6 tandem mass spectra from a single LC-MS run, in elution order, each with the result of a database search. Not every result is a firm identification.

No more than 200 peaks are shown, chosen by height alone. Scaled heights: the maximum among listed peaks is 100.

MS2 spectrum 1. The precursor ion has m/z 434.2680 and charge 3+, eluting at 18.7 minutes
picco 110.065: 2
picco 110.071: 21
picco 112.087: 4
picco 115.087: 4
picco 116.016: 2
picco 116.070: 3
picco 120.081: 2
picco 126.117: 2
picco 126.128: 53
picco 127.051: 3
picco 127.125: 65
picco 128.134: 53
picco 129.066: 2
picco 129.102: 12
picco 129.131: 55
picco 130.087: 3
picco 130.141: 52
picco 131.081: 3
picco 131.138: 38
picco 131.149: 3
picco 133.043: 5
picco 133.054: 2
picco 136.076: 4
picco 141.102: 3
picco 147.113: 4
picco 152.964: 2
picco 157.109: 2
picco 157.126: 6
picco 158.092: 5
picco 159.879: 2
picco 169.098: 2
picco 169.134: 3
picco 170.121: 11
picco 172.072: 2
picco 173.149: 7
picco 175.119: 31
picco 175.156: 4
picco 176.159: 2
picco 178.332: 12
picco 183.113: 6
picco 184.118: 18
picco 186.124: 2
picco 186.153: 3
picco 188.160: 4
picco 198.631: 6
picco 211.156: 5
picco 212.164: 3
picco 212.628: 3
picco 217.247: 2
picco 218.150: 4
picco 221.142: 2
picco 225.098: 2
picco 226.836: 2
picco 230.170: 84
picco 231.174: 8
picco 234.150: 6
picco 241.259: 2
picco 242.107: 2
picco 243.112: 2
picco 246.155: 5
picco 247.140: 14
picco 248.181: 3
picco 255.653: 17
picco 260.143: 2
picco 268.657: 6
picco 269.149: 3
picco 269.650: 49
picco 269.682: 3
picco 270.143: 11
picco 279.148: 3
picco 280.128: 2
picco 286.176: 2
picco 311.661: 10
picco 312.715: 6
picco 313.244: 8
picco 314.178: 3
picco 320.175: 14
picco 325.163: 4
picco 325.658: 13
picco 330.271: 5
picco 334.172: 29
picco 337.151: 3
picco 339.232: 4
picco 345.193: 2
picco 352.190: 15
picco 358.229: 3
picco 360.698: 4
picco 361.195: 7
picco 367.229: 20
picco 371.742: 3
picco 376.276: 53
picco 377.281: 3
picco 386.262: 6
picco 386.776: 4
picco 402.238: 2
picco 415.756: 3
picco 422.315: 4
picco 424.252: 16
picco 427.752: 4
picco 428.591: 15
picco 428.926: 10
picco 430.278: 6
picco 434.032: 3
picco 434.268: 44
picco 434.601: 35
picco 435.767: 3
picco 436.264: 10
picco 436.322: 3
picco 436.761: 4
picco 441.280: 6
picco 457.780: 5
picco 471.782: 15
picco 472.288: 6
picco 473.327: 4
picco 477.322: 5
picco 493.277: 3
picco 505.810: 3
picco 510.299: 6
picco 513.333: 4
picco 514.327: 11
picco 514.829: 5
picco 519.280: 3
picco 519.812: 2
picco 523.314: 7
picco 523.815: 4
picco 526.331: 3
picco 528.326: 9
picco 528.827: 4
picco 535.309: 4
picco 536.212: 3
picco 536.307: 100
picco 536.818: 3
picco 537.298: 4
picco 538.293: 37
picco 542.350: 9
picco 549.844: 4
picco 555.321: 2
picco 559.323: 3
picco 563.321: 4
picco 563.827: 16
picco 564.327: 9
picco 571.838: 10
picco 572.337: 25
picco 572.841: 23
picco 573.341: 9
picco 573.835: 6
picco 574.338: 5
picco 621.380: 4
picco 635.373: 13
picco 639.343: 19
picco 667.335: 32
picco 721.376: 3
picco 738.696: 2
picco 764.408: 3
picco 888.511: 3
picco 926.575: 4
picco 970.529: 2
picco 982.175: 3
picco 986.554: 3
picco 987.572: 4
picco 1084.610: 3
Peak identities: y1 (175.119), y2 (246.155), y4 (430.278), y5 (559.323), y7^2+ (523.314), b4^2+ (371.742), b5^2+ (436.264), b6^2+ (471.782), b7^2+ (528.326), y1-H2O (157.109), y1-NH3 (158.092), b2-NH3^2+ (120.081), b5-NH3^2+ (427.752), b7-NH3^2+ (519.812), p-NH3^3+ (428.591), p^3+ (434.268), immonium R-NH3 (112.087), intact tag (230.170), tag reporter (126.117), tag reporter (126.128), tag reporter (127.125), tag reporter (128.134), tag reporter (129.131), tag reporter (130.141), tag reporter (131.138), tag reporter (131.149), intact tag isotope (231.174), p-NH3^3+ isotope (428.926), p^3+ isotope (434.601), b5^2+ isotope (436.761), b6^2+ isotope (472.288), y7^2+ isotope (523.815), b7^2+ isotope (528.827)
Peptide: RVEK(tmt)EALAR (favoured)

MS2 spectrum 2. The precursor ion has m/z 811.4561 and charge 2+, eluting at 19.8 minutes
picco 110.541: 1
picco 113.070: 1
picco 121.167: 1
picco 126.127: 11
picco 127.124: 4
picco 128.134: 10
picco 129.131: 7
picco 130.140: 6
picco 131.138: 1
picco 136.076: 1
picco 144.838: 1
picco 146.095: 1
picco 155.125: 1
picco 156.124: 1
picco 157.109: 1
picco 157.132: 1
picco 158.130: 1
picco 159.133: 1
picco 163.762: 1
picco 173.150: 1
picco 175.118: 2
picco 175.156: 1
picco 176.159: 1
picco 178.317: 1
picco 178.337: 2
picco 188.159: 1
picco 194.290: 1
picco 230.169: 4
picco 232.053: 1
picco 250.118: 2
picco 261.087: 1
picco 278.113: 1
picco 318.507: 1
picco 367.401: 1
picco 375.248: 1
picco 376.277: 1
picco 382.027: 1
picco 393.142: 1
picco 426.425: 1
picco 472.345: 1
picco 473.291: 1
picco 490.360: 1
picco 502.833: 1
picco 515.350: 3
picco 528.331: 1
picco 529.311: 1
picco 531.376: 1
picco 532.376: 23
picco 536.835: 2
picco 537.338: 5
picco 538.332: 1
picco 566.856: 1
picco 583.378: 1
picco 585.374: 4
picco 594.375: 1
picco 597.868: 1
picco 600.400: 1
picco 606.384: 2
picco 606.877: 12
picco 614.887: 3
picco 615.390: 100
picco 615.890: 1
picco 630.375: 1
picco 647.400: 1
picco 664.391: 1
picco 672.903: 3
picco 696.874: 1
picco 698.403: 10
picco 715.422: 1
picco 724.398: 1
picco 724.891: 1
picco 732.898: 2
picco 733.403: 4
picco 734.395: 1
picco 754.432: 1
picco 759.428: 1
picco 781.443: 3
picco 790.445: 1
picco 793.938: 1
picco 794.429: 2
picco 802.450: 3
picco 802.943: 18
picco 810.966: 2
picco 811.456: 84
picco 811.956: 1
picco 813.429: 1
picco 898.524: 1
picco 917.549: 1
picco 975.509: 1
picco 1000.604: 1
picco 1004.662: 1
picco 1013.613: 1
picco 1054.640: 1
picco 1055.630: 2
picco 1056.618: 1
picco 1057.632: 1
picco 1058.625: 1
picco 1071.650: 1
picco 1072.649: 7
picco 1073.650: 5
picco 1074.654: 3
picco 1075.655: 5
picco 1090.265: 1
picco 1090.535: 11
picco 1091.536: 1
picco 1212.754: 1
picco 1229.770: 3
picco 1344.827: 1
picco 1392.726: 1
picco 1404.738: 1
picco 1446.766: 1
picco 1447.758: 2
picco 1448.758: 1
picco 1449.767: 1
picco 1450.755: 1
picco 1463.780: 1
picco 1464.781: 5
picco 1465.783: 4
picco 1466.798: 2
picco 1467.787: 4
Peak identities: y1 (175.118), y2 (532.376), y3 (647.400), y4 (1004.662), y4^2+ (502.833), y6 (1229.770), y6^2+ (615.390), y7^2+ (672.903), y8^2+ (754.432), b2 (278.113), b3 (393.142), b6 (975.509), b7 (1090.535), b8^2+ (724.398), y1-H2O (157.109), y2-NH3 (515.350), y3-NH3 (630.375), y6-NH3 (1212.754), y6-H2O^2+ (606.384), y6-NH3^2+ (606.877), y7-NH3^2+ (664.391), b2-NH3 (261.087), a2 (250.118), p-H2O^2+ (802.450), p-NH3^2+ (802.943), p^2+ (811.456), internal K(tmt)D (473.291), internal PQK(tmt) (583.378), internal DPQK(tmt) (698.403), immonium Y (136.076), intact tag (230.169), tag reporter (126.127), tag reporter (127.124), tag reporter (128.134), tag reporter (129.131), tag reporter (130.140), tag reporter (131.138), y6^2+ isotope (615.890), p^2+ isotope (811.956), b7 isotope (1091.536)
Peptide: NYDPQK(tmt)DK(tmt)R (probable)
Calculated monoisotopic mass: 1620.8989 Da
Share of listed intensity explained: 76%
Protein: Large ribosomal subunit protein uL1 (RPL10A, P62906)

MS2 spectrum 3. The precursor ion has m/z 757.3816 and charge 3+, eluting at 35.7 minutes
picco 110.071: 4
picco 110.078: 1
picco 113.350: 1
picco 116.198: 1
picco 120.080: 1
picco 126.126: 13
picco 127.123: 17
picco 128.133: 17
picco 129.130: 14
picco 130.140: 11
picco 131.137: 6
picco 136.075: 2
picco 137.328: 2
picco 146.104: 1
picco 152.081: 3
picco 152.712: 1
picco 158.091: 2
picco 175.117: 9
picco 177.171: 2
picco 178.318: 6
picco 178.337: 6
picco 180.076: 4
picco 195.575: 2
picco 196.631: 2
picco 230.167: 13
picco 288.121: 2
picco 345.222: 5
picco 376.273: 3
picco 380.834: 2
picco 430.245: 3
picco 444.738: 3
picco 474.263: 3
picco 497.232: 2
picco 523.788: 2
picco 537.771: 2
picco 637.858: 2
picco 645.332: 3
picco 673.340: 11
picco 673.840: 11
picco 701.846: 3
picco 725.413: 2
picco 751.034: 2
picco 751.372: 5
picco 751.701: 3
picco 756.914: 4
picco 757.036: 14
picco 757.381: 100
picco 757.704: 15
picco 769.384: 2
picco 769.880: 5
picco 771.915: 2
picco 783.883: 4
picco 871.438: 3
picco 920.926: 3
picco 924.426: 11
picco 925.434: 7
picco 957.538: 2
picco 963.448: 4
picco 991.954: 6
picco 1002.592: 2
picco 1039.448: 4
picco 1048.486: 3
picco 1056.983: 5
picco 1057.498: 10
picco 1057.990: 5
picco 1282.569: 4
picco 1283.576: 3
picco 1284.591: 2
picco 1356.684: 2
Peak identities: y1 (175.117), y3 (345.222), y4 (474.263), y8 (924.426), y9 (1039.448), y12 (1282.569), y14^2+ (769.384), b2 (430.245), b4 (645.332), b6^2+ (444.738), b11^2+ (673.340), b12^2+ (701.846), y1-NH3 (158.091), b6-NH3 (871.438), p-H2O^3+ (751.034), p-NH3^3+ (751.372), p^3+ (757.036), immonium Y (136.075), intact tag (230.167), tag reporter (126.126), tag reporter (127.123), tag reporter (128.133), tag reporter (129.130), tag reporter (130.140), tag reporter (131.137), b11^2+ isotope (673.840), p-NH3^3+ isotope (751.701), y14^2+ isotope (769.880), y8 isotope (925.434), y12 isotope (1283.576)
Peptide: (tmt)-AETNSRVSGVDGYETEGIR isolated at M+1 (secure)
Calculated monoisotopic mass: 2268.1185 Da
Share of listed intensity explained: 48%
Protein: DNA replication licensing factor MCM6 (MCM6, Q14566)

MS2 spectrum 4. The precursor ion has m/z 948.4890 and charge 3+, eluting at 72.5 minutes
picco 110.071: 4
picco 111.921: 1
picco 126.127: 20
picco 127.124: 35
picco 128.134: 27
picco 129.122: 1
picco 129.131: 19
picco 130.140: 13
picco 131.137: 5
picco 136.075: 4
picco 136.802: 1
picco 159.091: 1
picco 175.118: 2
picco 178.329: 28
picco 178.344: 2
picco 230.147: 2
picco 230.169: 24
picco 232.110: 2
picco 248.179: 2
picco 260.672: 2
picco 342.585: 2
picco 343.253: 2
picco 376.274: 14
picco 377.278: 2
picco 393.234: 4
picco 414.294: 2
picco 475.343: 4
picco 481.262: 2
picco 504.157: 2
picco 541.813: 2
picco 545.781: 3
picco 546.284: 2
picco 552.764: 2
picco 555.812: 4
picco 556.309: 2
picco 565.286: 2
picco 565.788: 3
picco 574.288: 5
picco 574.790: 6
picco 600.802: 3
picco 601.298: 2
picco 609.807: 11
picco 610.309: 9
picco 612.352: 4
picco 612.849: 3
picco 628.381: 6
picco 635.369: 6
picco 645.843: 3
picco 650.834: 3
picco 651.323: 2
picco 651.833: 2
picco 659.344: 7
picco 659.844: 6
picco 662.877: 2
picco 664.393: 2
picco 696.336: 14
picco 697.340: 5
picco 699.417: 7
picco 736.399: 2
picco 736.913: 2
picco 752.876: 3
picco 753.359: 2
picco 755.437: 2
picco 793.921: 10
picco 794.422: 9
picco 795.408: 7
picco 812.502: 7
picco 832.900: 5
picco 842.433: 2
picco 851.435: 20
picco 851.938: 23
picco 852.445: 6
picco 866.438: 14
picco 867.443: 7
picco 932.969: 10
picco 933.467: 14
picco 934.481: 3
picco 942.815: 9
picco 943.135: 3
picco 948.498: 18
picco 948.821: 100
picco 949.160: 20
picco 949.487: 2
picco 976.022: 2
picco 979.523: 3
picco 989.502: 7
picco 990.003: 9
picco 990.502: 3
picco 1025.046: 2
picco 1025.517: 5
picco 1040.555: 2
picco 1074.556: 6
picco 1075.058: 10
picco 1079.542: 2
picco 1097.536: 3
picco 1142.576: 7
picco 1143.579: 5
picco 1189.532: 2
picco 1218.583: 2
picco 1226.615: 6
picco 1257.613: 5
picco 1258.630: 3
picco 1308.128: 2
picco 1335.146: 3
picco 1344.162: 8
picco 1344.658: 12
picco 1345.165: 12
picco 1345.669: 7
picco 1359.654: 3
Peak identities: y1 (376.274), y2 (475.343), y3 (635.369), y4 (795.408), y5 (866.438), y6 (979.523), y7 (1142.576), y8 (1257.613), y14^2+ (1074.556), b1 (393.234), b4 (696.336), b5 (753.359), b6^2+ (555.812), b7^2+ (612.352), b8^2+ (662.877), b9^2+ (736.399), b10^2+ (793.921), b11^2+ (851.435), b12^2+ (932.969), b13^2+ (989.502), b11-H2O^2+ (842.433), p-NH3^3+ (942.815), immonium Y (136.075), intact tag (230.169), tag reporter (126.127), tag reporter (127.124), tag reporter (128.134), tag reporter (129.131), tag reporter (130.140), tag reporter (131.137), y1 isotope (377.278), b6^2+ isotope (556.309), b7^2+ isotope (612.849), b4 isotope (697.340), b10^2+ isotope (794.422), b11^2+ isotope (851.938), b11^2+ 2nd isotope (852.445), y5 isotope (867.443), b12^2+ isotope (933.467), b13^2+ isotope (990.003), b13^2+ 2nd isotope (990.502), y14^2+ isotope (1075.058), y7 isotope (1143.579)
Peptide: (tmt)-YSTN(deam)GK(tmt)ITFDDYIAC(cam)C(cam)VK(tmt) (secure)
Calculated monoisotopic mass: 2842.4490 Da
Share of listed intensity explained: 51%
Protein: Sorcin (SRI, P30626)

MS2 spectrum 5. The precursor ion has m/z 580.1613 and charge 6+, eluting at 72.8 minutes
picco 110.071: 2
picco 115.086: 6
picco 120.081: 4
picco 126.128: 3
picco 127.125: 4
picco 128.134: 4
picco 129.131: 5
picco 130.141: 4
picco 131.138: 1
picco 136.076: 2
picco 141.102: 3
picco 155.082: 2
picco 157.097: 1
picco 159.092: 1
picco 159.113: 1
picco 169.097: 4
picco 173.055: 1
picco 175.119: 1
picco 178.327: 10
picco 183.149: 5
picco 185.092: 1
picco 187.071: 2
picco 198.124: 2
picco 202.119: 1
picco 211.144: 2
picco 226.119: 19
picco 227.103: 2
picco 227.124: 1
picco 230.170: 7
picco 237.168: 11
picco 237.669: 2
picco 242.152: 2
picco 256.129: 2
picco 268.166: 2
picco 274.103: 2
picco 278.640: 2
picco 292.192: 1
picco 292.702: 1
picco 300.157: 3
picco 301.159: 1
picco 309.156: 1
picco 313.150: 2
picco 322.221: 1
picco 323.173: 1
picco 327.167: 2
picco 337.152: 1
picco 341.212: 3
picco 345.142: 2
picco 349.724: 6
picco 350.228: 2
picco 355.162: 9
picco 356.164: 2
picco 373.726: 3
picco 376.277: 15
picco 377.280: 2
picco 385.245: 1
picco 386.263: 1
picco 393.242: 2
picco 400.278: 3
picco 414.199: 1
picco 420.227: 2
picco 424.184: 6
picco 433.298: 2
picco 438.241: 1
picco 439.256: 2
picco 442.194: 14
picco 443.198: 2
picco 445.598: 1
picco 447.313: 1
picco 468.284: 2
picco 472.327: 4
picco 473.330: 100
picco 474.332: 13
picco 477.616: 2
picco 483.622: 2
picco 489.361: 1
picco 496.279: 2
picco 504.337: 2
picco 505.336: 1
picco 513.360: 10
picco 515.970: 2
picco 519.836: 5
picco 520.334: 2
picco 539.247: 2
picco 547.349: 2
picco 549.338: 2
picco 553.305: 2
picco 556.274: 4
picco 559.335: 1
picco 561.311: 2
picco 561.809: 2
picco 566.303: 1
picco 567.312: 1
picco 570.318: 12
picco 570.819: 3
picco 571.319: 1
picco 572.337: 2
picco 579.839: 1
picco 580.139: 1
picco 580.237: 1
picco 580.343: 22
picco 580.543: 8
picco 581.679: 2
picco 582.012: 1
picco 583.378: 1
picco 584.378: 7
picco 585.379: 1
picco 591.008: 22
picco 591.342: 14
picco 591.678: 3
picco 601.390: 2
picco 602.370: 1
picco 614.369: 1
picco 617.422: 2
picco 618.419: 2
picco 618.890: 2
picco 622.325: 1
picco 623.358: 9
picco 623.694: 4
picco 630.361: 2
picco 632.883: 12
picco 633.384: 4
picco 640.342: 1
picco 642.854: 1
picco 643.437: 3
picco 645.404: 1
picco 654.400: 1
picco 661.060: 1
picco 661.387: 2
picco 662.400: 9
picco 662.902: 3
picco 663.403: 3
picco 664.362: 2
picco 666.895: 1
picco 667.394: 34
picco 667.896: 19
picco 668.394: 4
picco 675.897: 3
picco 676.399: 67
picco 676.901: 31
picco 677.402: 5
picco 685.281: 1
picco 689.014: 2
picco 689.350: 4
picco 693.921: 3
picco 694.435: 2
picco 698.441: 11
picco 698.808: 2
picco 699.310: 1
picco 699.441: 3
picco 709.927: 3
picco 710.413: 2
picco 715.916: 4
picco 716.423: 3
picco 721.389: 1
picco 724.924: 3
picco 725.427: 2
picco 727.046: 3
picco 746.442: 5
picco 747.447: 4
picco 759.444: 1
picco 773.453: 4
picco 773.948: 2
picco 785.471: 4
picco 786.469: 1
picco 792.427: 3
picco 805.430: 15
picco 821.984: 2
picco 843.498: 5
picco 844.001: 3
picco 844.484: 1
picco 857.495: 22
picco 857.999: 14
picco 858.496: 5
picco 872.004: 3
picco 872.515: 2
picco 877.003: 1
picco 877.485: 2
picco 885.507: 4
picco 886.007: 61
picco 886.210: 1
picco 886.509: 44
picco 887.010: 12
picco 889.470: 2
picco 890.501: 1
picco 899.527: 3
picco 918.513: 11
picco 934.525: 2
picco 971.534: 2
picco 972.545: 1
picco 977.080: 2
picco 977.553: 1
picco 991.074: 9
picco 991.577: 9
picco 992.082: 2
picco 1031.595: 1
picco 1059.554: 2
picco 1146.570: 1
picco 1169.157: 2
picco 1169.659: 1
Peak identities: y1 (376.277), y2 (473.330), y2^2+ (237.168), y3 (601.390), y4 (698.441), y4^2+ (349.724), y5 (785.471), y5^2+ (393.242), y7 (971.534), y9^2+ (570.318), b2 (400.278), b3 (513.360), b8^2+ (519.836), b10^2+ (632.883), b11^2+ (676.399), b12^2+ (724.924), b13^2+ (773.453), b14^2+ (821.984), b15^2+ (857.495), b16^2+ (886.007), b17^2+ (934.525), b18^2+ (991.074), b22^2+ (1169.157), y3-H2O (583.378), y4-NH3^2+ (341.212), y9-H2O^2+ (561.311), b11-H2O^2+ (667.394), b12-H2O^2+ (715.916), b16-H2O^2+ (877.003), b16-NH3^2+ (877.485), internal PA-CO (141.102), internal GP (155.082), internal SP-CO (157.097), internal PA (169.097), internal N(deam)G (173.055), internal PL-CO (183.149), internal SP (185.092), internal GE (187.071), internal PQ-CO (198.124), internal PL (211.144), internal PQ (226.119), internal PE (227.103), internal GPL (268.166), internal GES (274.103), internal SPQ (313.150), internal PQP (323.173), internal AGES (345.142), internal PAGE (355.162), internal PPPAG (420.227), internal PLLN(deam) (439.256), internal ESPQ (442.194), internal PLLN(deam)G (496.279), internal PAGESP (539.247), internal PAGPLL (549.338), internal PLLN(deam)GA (567.312), intact tag (230.170), tag reporter (126.128), tag reporter (127.125), tag reporter (128.134), tag reporter (129.131), tag reporter (130.141), tag reporter (131.138), internal PQ isotope (227.124), y2^2+ isotope (237.669), y4^2+ isotope (350.228), internal PAGE isotope (356.164), y1 isotope (377.280), internal ESPQ isotope (443.198), y2 isotope (474.332), b8^2+ isotope (520.334), y9-H2O^2+ isotope (561.809), y9^2+ isotope (570.819), y9^2+ 2nd isotope (571.319), b10^2+ isotope (633.384), b11-H2O^2+ isotope (667.896), b11-H2O^2+ 2nd isotope (668.394), b11^2+ isotope (676.901), b11^2+ 2nd isotope (677.402), y4 isotope (699.441), b12-H2O^2+ isotope (716.423), b12^2+ isotope (725.427), b13^2+ isotope (773.948), y5 isotope (786.469), b15^2+ isotope (857.999), b15^2+ 2nd isotope (858.496), b16^2+ isotope (886.509), b16^2+ 2nd isotope (887.010), y7 isotope (972.545), b18^2+ isotope (991.577), b18^2+ 2nd isotope (992.082), b22^2+ isotope (1169.659)
Peptide: (tmt)-GLLAQGLRPESPPPAGPLLN(deam)GAPAGESPQPK(tmt) (probable)
Calculated monoisotopic mass: 3474.9240 Da
Share of listed intensity explained: 68%
Protein: Protein Niban 2 (NIBAN2, Q96TA1)

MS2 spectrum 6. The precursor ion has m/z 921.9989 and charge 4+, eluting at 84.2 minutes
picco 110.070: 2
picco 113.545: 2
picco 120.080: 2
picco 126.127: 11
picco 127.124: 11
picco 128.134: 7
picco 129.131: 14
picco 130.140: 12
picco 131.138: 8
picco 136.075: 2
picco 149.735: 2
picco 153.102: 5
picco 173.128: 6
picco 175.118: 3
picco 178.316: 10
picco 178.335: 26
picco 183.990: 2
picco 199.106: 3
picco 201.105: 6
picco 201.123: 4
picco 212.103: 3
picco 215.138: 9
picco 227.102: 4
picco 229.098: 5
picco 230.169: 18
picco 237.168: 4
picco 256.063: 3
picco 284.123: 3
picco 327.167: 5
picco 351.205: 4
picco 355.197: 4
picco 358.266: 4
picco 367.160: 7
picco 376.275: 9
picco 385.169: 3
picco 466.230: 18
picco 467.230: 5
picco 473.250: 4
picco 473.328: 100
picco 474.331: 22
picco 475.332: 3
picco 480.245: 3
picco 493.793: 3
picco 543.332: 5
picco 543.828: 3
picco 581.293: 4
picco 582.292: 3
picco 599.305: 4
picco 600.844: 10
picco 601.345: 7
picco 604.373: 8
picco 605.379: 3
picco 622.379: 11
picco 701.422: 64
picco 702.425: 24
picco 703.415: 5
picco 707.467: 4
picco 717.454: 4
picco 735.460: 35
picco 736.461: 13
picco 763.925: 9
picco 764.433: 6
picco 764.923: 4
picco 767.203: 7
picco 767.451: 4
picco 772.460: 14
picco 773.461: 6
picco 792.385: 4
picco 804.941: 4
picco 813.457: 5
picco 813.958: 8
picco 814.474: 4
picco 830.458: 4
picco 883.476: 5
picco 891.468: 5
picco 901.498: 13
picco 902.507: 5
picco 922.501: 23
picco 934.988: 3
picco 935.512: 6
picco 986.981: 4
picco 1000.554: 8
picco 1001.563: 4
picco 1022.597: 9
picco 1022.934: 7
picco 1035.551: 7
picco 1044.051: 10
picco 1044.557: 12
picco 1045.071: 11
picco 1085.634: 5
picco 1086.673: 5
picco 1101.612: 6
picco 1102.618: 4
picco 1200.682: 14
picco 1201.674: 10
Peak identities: y1 (376.275), y2 (473.328), y2^2+ (237.168), y3 (604.373), y4 (701.422), y5 (772.460), y6 (901.498), y8 (1101.612), b1 (358.266), b3 (622.379), b4 (735.460), b7^2+ (493.793), b8^2+ (543.332), b9 (1200.682), b9^2+ (600.844), b12^2+ (763.925), b13^2+ (813.457), b18^2+ (1044.051), b4-H2O (717.454), b13-NH3^2+ (804.941), b16-H2O^2+ (934.988), b18-NH3^2+ (1035.551), a4 (707.467), internal SL-CO (173.128), internal PT (199.106), internal SL (201.123), internal TL (215.138), internal PE (227.102), internal PEG (284.123), internal PTQ (327.167), internal PPGV (351.205), internal PEGT (385.169), internal PPGVD (466.230), internal PEGTLT (599.305), immonium Y (136.075), intact tag (230.169), tag reporter (126.127), tag reporter (127.124), tag reporter (128.134), tag reporter (129.131), tag reporter (130.140), tag reporter (131.138), internal PPGVD isotope (467.230), y2 isotope (474.331), y2 2nd isotope (475.332), b9^2+ isotope (601.345), y3 isotope (605.379), y4 isotope (702.425), b4 isotope (736.461), b12^2+ isotope (764.433), y5 isotope (773.461), b13^2+ isotope (813.958), y6 isotope (902.507), b18^2+ isotope (1044.557), y8 isotope (1102.618)
Peptide: (tmt)-KYTLPPGVDPTQVSSSLSPEGTLTVEAPMPK(tmt) (favoured); or K(tmt)YTLPPGVDPTQVSSSLSPEGTLTVEAPMPK(tmt) (outside chance)
Positional isomers that this scan does not fully resolve.
Protein: Heat shock protein beta-1 (HSPB1, P04792)

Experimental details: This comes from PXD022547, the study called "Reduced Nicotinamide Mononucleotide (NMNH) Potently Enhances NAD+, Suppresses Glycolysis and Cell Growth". The sample was obtained from Homo sapiens. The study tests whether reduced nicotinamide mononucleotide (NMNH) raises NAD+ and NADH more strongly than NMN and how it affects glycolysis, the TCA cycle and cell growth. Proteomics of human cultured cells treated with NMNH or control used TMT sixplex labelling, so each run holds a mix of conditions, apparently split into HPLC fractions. The sample: material: cultured cells. Cleavage enzyme: trypsin. Spectra were acquired by HCD fragmentation; the instrument was Orbitrap Fusion Lumos.